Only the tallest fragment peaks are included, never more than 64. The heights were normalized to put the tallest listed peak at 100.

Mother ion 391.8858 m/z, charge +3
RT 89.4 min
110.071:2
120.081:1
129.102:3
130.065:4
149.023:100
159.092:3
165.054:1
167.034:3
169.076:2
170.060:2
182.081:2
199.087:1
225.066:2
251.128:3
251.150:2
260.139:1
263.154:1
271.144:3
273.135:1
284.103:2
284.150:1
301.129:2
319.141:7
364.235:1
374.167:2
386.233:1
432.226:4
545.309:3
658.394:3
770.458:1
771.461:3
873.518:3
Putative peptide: NWSKILLHY (very strong, 99%)
PTMs: none | Chemical formula: C57H84N14O13 | Theoretical neutral mass: 1172.6342 Da | Bonds covered: 6 of 8 | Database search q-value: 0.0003 | Protein match: Telomeric repeat-binding factor 1 (TERF1, P54274) | Protein positions: 402-410 | Observed mass: 1172.636 Da | Order not shown by the fragments: N1-W2, S3-K4
Assignments: [(319.141, "y2"), (432.226, "y3"), (545.309, "y4"), (873.518, "y7"), (159.092, "imm W"), (658.394, "y5"), (110.071, "imm H"), (284.103, "b2-NH3"), (301.129, "b2"), (182.081, "y1"), (273.135, "a2")]

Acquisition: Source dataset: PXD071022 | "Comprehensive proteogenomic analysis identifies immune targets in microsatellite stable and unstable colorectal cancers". Origin (species): Homo sapiens. The sample: material: primary tumor tissue (colon); clinical group: gastrointestinal stromal tumor; extract: HLA class I peptides (W6/32 immunoprecipitation). Prep note: protease digestion skipped. Data acquired on Orbitrap Ascend.